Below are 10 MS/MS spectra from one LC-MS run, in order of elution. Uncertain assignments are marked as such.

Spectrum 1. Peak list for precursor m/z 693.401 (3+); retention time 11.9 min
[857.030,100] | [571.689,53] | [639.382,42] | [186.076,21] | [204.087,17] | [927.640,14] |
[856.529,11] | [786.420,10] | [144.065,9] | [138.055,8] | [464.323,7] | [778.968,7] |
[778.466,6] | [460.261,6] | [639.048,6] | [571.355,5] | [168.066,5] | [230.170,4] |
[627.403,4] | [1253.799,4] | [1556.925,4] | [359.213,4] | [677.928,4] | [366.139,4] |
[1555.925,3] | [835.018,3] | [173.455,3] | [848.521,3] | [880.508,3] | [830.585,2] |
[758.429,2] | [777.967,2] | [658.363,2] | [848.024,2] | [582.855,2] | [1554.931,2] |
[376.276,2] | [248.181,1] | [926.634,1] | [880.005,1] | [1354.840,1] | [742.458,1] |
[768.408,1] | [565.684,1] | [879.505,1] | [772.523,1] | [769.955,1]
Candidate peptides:
  [TMT6plex]-ETPTQPPK[TMT6plex]K[TMT6plex] + O-linked sugar of composition HexNAc1Hex1 (+365.132 Da) (site open)	strong, 90%
Ion assignments: oxonium HexNAc fragment = 138.055 | oxonium HexNAc fragment = 144.065 | oxonium HexNAc-2H2O = 168.066 | oxonium HexNAc-H2O = 186.076 | oxonium HexNAc = 204.087 | cleaved tag = 230.170 | b(1) = 359.213 | oxonium HexHexNAc = 366.139 | y(1) = 376.276 | b(2) = 460.261 | y(4)²⁺ = 464.323 | Y0³⁺ = 571.689 | y(7)²⁺ = 627.403 | Y1³⁺ = 639.382 | b(4) = 658.363 | y(8)²⁺ = 677.928 | a(5) = 758.429 | b(5)-H2O = 768.408 | b(5) = 786.420 | y(3) = 830.585 | Y0²⁺ = 857.030 | y(4) = 927.640 | y(7) = 1253.799 | y(8) = 1354.840

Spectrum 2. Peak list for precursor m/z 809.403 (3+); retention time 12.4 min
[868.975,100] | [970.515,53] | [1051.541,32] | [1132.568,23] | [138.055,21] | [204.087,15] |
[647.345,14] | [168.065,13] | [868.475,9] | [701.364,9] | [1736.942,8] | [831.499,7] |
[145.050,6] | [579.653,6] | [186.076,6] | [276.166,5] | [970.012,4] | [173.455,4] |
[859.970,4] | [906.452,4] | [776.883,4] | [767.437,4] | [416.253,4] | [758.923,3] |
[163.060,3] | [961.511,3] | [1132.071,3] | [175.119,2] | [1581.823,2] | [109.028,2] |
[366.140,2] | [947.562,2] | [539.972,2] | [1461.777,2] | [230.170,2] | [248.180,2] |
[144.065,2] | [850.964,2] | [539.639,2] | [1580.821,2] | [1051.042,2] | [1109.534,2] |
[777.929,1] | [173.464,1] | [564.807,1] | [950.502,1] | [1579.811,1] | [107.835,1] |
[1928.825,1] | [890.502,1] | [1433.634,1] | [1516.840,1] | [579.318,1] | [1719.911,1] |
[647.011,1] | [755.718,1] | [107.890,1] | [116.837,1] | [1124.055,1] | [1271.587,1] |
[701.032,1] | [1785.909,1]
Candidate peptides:
  [TMT6plex]-K[TMT6plex]EDALN[Glycan:HexNAc2Hex3]ETR	strong, 90%
Monoisotopic mass: 2425.1736 Da
Ion assignments: oxonium HexNAc fragment = 138.055 | oxonium HexNAc fragment = 144.065 | oxonium HexNAc-2H2O = 168.065 | y(1) = 175.119 | oxonium HexNAc-H2O = 186.076 | oxonium HexNAc = 204.087 | cleaved tag = 230.170 | y(2) = 276.166 | oxonium HexHexNAc = 366.140 | b(3)²⁺ = 416.253 | Y1³⁺ = 579.653 | Y2³⁺ = 647.345 | Y3³⁺ = 701.364 | Y0²⁺ = 767.437 | b(3) = 831.499 | Y1²⁺ = 868.975 | Y2²⁺ = 970.515 | Y3²⁺ = 1051.541 | Y4²⁺ = 1132.568 | Y1 = 1736.942

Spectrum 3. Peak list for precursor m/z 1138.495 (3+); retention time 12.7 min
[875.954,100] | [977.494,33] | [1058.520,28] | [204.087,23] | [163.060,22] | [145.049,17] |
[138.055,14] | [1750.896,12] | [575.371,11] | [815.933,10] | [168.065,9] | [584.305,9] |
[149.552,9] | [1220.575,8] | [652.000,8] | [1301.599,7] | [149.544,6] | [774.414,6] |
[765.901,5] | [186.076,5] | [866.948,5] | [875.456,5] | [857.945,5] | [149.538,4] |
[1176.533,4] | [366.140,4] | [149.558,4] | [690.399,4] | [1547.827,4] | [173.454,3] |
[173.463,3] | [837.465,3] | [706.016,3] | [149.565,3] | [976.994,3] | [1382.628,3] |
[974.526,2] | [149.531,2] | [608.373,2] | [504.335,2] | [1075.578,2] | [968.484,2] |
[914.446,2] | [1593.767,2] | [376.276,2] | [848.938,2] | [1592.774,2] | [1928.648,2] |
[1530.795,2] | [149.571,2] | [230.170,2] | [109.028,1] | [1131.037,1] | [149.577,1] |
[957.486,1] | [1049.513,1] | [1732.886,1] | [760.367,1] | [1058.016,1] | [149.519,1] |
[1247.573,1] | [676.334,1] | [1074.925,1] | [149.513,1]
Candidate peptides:
  [TMT6plex]-N[Glycan:HexNAc2Hex9]ETHFDAGAK[TMT6plex] at M+1	strong, 90%
Monoisotopic mass: 3411.4487 Da
Ion assignments: oxonium HexNAc fragment = 138.055 | oxonium HexNAc-2H2O = 168.065 | oxonium HexNAc-H2O = 186.076 | oxonium HexNAc = 204.087 | cleaved tag = 230.170 | oxonium HexHexNAc = 366.140 | y(1) = 376.276 | y(3) = 504.335 | y(4) = 575.371 | Y1³⁺ = 584.305 | Y2³⁺ = 652.000 | y(5) = 690.399 | Y3³⁺ = 706.016 | Y0²⁺ = 774.414 | y(6) = 837.465 | Y1²⁺ = 875.954 | y(7) = 974.526 | Y2²⁺ = 977.494 | Y3²⁺ = 1058.520 | y(8) = 1075.578 | Y5²⁺ = 1220.575 | Y0 = 1547.827 | Y1 = 1750.896

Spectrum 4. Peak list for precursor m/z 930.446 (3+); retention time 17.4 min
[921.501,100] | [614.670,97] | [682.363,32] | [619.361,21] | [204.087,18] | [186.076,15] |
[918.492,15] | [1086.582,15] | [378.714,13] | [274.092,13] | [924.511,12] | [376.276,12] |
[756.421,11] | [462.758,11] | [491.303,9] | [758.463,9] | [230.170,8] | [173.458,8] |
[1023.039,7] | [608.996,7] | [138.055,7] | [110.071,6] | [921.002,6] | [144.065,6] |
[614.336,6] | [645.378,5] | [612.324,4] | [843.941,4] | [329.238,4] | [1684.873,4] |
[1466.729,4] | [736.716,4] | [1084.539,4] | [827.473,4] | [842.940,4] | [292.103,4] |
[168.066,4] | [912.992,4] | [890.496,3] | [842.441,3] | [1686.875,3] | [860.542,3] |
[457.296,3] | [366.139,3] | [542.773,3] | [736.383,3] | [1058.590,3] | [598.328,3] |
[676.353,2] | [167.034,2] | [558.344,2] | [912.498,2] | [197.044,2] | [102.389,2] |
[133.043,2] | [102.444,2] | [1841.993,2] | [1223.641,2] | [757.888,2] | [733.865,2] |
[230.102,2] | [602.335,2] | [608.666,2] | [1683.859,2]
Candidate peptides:
  [TMT6plex]-VQTSLC[Carbamidomethyl]PAHQDK[TMT6plex], carrying O-linked sugar of composition HexNAc1Hex1NeuAc2 (+947.323 Da) at an undetermined site	strong, 90%
Ion assignments: immonium H = 110.071 | immonium C(cam) = 133.043 | oxonium HexNAc fragment = 138.055 | oxonium HexNAc fragment = 144.065 | oxonium HexNAc-2H2O = 168.066 | oxonium HexNAc-H2O = 186.076 | oxonium HexNAc = 204.087 | cleaved tag = 230.170 | oxonium NeuAc-H2O = 274.092 | oxonium NeuAc = 292.103 | b(1) = 329.238 | oxonium HexHexNAc = 366.139 | y(1) = 376.276 | y(4)²⁺ = 378.714 | b(2) = 457.296 | y(6)²⁺ = 462.758 | y(2) = 491.303 | y(7)²⁺ = 542.773 | b(3) = 558.344 | y(3)-NH3 = 602.335 | b(9)²⁺ = 612.324 | Y0³⁺ = 614.670 | y(3) = 619.361 | b(4) = 645.378 | b(10)²⁺ = 676.353 | Y1³⁺ = 682.363 | b(11)²⁺ = 733.865 | y(4) = 756.421 | b(5) = 758.463 | a(6) = 890.496 | b(6) = 918.492 | Y0²⁺ = 921.501 | y(6) = 924.511 | Y1²⁺ = 1023.039 | a(8) = 1058.590 | y(7) = 1084.539 | b(8) = 1086.582 | b(9) = 1223.641 | b(11) = 1466.729 | Y0 = 1841.993

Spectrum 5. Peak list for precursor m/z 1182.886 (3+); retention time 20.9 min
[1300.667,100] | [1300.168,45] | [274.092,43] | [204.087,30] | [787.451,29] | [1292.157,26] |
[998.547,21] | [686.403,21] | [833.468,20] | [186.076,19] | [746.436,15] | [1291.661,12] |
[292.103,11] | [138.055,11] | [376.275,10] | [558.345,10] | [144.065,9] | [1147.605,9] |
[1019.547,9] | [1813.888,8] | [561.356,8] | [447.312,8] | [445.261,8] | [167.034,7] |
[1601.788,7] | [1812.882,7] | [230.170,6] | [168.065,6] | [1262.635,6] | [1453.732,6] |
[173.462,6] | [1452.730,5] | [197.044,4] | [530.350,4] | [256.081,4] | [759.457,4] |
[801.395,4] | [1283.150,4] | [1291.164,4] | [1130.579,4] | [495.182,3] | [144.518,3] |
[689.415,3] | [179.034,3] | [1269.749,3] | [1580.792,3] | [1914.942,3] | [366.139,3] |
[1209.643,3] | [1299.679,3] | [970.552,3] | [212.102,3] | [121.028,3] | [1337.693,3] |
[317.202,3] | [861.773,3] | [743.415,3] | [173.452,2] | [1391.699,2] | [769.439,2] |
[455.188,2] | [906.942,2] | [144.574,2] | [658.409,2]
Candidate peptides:
  [TMT6plex]-SQIQTPNPNQDQWSGQNAK[TMT6plex], carrying O-linked sugar of composition HexNAc1Hex1NeuAc2 (+947.323 Da) at an undetermined site	strong, 90%
Ion assignments: oxonium HexNAc fragment = 138.055 | oxonium HexNAc fragment = 144.065 | oxonium HexNAc-2H2O = 168.065 | oxonium HexNAc-H2O = 186.076 | oxonium HexNAc = 204.087 | int(PN) = 212.102 | cleaved tag = 230.170 | oxonium NeuAc-H2O = 274.092 | oxonium NeuAc = 292.103 | b(1) = 317.202 | oxonium HexHexNAc = 366.139 | y(1) = 376.275 | b(2) = 445.261 | y(2) = 447.312 | int(PNQD) = 455.188 | a(3) = 530.350 | b(3) = 558.345 | y(3) = 561.356 | a(4) = 658.409 | b(4) = 686.403 | y(4) = 689.415 | y(5) = 746.436 | a(5) = 759.457 | b(5)-H2O = 769.439 | b(5) = 787.451 | y(12)²⁺ = 801.395 | y(6) = 833.468 | y(14)²⁺ = 906.942 | a(7) = 970.552 | b(7) = 998.547 | y(7) = 1019.547 | y(8)-NH3 = 1130.579 | y(8) = 1147.605 | b(9) = 1209.643 | y(9) = 1262.635 | Y0²⁺ = 1300.168 | Y0²⁺+i = 1300.667 | b(10) = 1337.693 | b(11) = 1452.730 | b(11)+i = 1453.732 | b(12) = 1580.792 | y(12) = 1601.788 | y(14) = 1812.882 | y(14)+i = 1813.888

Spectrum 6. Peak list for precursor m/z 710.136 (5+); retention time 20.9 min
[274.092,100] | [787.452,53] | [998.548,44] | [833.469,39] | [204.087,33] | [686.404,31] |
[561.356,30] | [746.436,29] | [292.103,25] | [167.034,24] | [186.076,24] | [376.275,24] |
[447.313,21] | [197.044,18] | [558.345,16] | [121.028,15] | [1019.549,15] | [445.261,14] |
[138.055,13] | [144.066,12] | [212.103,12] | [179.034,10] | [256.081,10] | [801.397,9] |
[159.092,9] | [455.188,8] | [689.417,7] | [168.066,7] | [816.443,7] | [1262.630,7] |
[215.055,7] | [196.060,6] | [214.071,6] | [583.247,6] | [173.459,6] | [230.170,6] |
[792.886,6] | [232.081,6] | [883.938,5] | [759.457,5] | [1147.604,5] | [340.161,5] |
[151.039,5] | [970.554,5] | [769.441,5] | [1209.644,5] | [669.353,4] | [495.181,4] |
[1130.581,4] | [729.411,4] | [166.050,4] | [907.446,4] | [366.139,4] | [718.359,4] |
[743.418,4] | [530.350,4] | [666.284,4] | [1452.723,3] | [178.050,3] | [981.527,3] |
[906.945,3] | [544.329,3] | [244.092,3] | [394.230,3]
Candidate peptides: unassigned

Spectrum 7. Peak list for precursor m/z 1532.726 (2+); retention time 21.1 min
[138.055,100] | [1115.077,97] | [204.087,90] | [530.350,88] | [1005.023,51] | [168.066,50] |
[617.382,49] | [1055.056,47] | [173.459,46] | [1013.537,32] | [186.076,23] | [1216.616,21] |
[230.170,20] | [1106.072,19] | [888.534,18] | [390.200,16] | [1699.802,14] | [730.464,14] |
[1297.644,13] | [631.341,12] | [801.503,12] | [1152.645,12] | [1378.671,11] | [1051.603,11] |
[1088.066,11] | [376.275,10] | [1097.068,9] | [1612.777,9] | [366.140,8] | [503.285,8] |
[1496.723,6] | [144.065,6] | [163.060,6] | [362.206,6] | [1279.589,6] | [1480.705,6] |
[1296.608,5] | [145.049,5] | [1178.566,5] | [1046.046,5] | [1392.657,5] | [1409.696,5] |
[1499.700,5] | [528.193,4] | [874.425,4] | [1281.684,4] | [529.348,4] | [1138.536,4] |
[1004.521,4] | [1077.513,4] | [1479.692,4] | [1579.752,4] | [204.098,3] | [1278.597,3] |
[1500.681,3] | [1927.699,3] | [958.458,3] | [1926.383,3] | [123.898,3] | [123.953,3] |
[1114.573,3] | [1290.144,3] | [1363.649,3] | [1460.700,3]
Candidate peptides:
  [TMT6plex]-C[Carbamidomethyl]LQNETYSALSPGK[TMT6plex] with an N-glycan of about 1038 Da, composition not settled	strong, 90%
Ion assignments: oxonium HexNAc fragment = 138.055 | oxonium HexNAc fragment = 144.065 | oxonium HexNAc-2H2O = 168.066 | oxonium HexNAc-H2O = 186.076 | oxonium HexNAc = 204.087 | cleaved tag = 230.170 | a(1) = 362.206 | oxonium HexHexNAc = 366.140 | y(1) = 376.275 | b(1) = 390.200 | b(2) = 503.285 | oxonium Hex2HexNAc = 528.193 | y(3) = 530.350 | y(4) = 617.382 | b(3) = 631.341 | y(5) = 730.464 | y(6) = 801.503 | b(5) = 874.425 | y(7) = 888.534 | b(6)-NH3 = 958.458 | Y0²⁺ = 1013.537 | y(8) = 1051.603 | Y1²⁺ = 1115.077 | b(7) = 1138.536 | y(9) = 1152.645 | Y2²⁺ = 1216.616 | b(9)-H2O = 1278.597 | b(9)-NH3 = 1279.589 | y(10) = 1281.684 | b(9) = 1296.608 | Y3²⁺ = 1297.644 | Y4²⁺ = 1378.671 | b(10)-NH3 = 1392.657 | b(10) = 1409.696 | b(11)-NH3 = 1479.692 | b(11)-NH3+i = 1480.705 | b(11) = 1496.723

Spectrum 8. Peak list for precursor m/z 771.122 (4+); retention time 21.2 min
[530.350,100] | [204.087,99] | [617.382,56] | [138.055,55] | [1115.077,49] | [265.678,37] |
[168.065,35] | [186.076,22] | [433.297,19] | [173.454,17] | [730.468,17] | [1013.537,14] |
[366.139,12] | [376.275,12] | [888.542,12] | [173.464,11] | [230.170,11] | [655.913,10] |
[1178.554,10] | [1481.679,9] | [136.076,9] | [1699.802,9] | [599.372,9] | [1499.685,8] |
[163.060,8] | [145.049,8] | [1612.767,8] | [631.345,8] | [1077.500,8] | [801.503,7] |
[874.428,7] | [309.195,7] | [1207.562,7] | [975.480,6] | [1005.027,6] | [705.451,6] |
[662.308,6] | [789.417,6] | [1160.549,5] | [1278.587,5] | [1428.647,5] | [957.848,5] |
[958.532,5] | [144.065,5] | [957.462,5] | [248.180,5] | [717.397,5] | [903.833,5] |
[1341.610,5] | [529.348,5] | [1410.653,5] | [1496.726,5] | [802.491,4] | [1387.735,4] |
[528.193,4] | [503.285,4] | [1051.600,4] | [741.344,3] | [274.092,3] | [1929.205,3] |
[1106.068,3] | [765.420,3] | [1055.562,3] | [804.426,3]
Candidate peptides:
  [TMT6plex]-C[Carbamidomethyl]LQNETYSALSPGK[TMT6plex] carrying about 1054 Da of N-glycan of unsettled composition, taking the precursor as the M+1 isotope peak	strong, 90%
Ion assignments: immonium Y = 136.076 | oxonium HexNAc fragment = 138.055 | oxonium HexNAc fragment = 144.065 | oxonium HexNAc-2H2O = 168.065 | oxonium HexNAc-H2O = 186.076 | oxonium HexNAc = 204.087 | cleaved tag = 230.170 | y(3)²⁺ = 265.678 | y(4)²⁺ = 309.195 | oxonium HexHexNAc = 366.139 | y(1) = 376.275 | y(2) = 433.297 | b(2) = 503.285 | oxonium Hex2HexNAc = 528.193 | y(3) = 530.350 | y(4)-H2O = 599.372 | y(4) = 617.382 | b(3) = 631.345 | y(5) = 730.468 | y(6) = 801.503 | b(5) = 874.428 | y(7) = 888.542 | b(6)-H2O = 957.462 | b(6) = 975.480 | Y0²⁺ = 1013.537 | y(8) = 1051.600 | Y1²⁺ = 1115.077 | b(8)-H2O = 1207.562 | b(9)-H2O = 1278.587 | b(11) = 1496.726

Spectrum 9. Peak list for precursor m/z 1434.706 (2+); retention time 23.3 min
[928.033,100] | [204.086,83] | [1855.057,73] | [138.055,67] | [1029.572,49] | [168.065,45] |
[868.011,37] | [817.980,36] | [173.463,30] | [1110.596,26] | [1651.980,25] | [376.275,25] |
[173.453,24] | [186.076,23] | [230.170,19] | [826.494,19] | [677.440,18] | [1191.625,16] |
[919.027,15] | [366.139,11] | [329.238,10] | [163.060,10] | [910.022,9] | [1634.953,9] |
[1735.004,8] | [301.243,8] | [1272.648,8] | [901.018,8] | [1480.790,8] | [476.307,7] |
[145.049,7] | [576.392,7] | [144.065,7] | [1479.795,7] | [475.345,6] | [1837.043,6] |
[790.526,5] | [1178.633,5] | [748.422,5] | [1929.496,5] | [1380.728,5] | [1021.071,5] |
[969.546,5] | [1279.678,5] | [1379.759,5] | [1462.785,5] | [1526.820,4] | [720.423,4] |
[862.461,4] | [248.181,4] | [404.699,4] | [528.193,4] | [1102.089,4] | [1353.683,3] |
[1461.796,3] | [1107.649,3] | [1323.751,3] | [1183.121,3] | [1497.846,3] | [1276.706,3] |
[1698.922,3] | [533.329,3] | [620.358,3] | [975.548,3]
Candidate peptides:
  [TMT6plex]-VFGSQN[Glycan:HexNAc2Hex5]LTTVK[TMT6plex]	strong, 90%
Monoisotopic mass: 2867.3939 Da
Ion assignments: oxonium HexNAc fragment = 138.055 | oxonium HexNAc fragment = 144.065 | oxonium HexNAc-2H2O = 168.065 | oxonium HexNAc-H2O = 186.076 | oxonium HexNAc = 204.086 | cleaved tag = 230.170 | a(1) = 301.243 | b(1) = 329.238 | oxonium HexHexNAc = 366.139 | y(1) = 376.275 | y(2) = 475.345 | b(2) = 476.307 | oxonium Hex2HexNAc = 528.193 | b(3) = 533.329 | y(3) = 576.392 | b(4) = 620.358 | y(4) = 677.440 | a(5) = 720.423 | b(5) = 748.422 | y(5) = 790.526 | Y0²⁺ = 826.494 | b(6) = 862.461 | Y1²⁺ = 928.033 | b(7) = 975.548 | Y2²⁺ = 1029.572 | Y3²⁺ = 1110.596 | Y4²⁺ = 1191.625 | Y5²⁺ = 1272.648 | b(10) = 1276.706 | y(10) = 1323.751 | Y0 = 1651.980 | Y1 = 1855.057

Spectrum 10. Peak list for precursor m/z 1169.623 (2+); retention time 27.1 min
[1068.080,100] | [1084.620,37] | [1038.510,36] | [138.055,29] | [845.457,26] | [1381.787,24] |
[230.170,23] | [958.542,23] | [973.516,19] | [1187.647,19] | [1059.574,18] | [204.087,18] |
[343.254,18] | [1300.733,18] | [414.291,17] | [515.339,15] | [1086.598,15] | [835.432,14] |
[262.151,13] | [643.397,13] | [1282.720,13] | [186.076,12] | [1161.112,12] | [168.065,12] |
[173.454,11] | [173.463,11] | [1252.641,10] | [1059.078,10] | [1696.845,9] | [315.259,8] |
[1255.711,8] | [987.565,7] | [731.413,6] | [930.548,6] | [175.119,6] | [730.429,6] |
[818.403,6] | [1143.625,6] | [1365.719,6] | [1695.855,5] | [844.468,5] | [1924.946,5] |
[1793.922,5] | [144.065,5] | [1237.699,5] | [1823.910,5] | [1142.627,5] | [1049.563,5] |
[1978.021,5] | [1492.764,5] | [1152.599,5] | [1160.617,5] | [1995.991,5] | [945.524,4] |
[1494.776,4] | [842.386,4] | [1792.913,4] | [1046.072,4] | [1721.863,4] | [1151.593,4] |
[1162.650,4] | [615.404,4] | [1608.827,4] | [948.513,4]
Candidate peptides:
  [TMT6plex]-LATQSNEITIPVTFESR + O-linked sugar of composition HexNAc1 (+203.079 Da) (site open)	strong, 90%
Ion assignments: oxonium HexNAc fragment = 138.055 | oxonium HexNAc fragment = 144.065 | oxonium HexNAc-2H2O = 168.065 | y(1) = 175.119 | oxonium HexNAc-H2O = 186.076 | oxonium HexNAc = 204.087 | cleaved tag = 230.170 | y(2) = 262.151 | a(1) = 315.259 | b(1) = 343.254 | b(2) = 414.291 | b(3) = 515.339 | a(4) = 615.404 | b(4) = 643.397 | b(5) = 730.429 | y(7)-NH3 = 818.403 | y(7) = 835.432 | b(6) = 844.468 | a(7) = 945.524 | y(8) = 948.513 | b(7) = 973.516 | y(9) = 1049.563 | Y0²⁺ = 1068.080 | b(8) = 1086.598 | y(10) = 1162.650 | b(9) = 1187.647 | b(10)-H2O = 1282.720 | b(10) = 1300.733 | y(13) = 1492.764 | y(15) = 1721.863 | y(16) = 1792.913 | y(16)+i = 1793.922

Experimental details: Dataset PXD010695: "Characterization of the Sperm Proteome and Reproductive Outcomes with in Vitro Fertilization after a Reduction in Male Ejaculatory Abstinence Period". Sampled organism(s): Homo sapiens. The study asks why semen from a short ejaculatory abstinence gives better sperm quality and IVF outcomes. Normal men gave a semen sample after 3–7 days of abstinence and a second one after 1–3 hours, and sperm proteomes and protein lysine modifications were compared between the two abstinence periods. Sample conditions: material: sperm from semen; clinical group: normal. Peptides were generated by digestion with trypsin. Setup: Orbitrap Fusion, HCD.